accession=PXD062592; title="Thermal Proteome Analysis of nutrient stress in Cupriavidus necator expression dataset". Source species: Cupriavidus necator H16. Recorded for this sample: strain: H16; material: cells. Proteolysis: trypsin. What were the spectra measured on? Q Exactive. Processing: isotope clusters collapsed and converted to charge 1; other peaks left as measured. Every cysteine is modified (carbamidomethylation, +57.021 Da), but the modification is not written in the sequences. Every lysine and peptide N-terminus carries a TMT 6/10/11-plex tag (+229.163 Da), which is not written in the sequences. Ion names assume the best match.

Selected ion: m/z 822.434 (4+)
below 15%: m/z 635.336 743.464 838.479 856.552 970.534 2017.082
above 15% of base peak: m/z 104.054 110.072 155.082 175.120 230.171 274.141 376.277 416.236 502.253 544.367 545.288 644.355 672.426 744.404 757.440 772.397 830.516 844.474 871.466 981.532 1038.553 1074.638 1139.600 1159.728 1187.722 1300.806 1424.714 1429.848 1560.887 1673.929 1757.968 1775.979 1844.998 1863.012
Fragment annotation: 175.120: y(1) +R, 545.288: y(5), 644.355: y(6) +V, 757.440: y(7) +L, 844.474: y(8) +S, 981.532: y(9) +H, 1038.553: y(10) +G, 1139.600: y(11) +T, 1424.714: y(14) +PGM, 416.236: b(2) +AD, 830.516: b(4) +GK, 1074.638: b(6) +PF, 1187.722: b(7) +L, 1300.806: b(8) +L, 1429.848: b(9) +E, 1560.887: b(10) +M, 1775.979: b(12) +NT, 1863.012: b(13) +S, 2017.082: b(15) +PG, 1757.968: b(12)-18, 1844.998: b(13)-18, 1159.728: a(7), 155.082: int PG, 104.054: M immonium, 110.072: H immonium, 230.171: whole tag
Plausible peptides:
#1 ADGKPFLLEMNTSPGMTGHSLVPMAAR [0.99]
PTMs: only the fixed ones; Molecular formula: C138[13C]8H238N36[15N]2O41S3; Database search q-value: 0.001; Protein match: D-alanine--D-alanine ligase (ddl, Q0K6M6); Protein's organism: Cupriavidus necator; Order taken from the database: A1-D2, G3-K4, P5-F6, N11-T12, P14-G15, P23-A26